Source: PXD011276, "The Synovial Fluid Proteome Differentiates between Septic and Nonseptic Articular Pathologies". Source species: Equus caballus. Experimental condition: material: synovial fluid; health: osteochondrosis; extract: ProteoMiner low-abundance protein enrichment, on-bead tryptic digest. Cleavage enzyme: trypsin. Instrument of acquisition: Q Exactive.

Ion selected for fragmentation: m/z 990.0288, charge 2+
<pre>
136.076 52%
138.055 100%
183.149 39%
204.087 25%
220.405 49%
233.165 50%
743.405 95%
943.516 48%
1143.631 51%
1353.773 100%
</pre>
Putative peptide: LFDSYPITVTVPE[Carbamidomethyl]VVSR (outside chance)
Measured neutral mass: 1978.043 Da
Fragment annotation: {"1353.77": "y12", "743.41": "y6", "136.08": "Y immonium", "1143.63": "y10", "233.17": "a2", "943.52": "y8"}